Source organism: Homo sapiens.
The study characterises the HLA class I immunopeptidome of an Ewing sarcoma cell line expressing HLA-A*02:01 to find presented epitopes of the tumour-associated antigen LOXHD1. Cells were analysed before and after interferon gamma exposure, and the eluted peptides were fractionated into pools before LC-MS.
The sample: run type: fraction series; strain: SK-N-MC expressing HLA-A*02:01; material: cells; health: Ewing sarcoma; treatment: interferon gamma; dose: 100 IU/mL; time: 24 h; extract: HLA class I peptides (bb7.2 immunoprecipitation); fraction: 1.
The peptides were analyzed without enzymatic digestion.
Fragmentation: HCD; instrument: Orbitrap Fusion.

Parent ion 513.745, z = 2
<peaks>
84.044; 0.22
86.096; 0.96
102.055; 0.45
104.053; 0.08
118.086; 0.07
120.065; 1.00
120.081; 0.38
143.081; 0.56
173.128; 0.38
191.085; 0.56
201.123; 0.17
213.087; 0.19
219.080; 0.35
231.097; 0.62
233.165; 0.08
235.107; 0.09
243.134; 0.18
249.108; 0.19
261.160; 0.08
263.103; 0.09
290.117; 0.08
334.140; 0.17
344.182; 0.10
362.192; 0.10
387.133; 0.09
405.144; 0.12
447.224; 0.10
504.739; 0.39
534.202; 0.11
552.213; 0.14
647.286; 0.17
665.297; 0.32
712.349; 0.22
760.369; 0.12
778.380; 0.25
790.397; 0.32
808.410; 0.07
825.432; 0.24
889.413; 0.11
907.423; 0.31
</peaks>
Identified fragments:
  120.065 y1
  86.096 L/I immonium
  231.097 y2-H2O
  191.085 a2
  102.055 y1-H2O
  504.739 precursor-H2O++
  120.081 F immonium
  219.080 b2
  790.397 y7-H2O
  665.297 b6
  907.423 b8
  778.380 b7
  84.044 E-H2O immonium
  249.108 y2
  243.134 LE internal
  647.286 b6-H2O
  334.140 ADF internal
  552.213 b5
  405.144 b4
  760.369 b7-H2O
  534.202 b5-H2O
  889.413 b8-H2O
  447.224 ADFL internal
  362.192 y3
  344.182 y3-H2O
  263.103 DF internal
  235.107 DF-CO internal
  387.133 b4-H2O
  261.160 FL internal
  104.053 M immonium
  290.117 b3
  233.165 FL-CO internal
  808.410 y7
Top candidate: SMADFLLET
Confidence in the match: 0.99
Modifications: none
Elemental formula: C45H71N9O16S
Protein match: HAUS augmin-like complex subunit 6 (HAUS6, Q7Z4H7)
Position in protein: 635-643
Protein's organism: Homo sapiens
Order taken from the database: S1-M2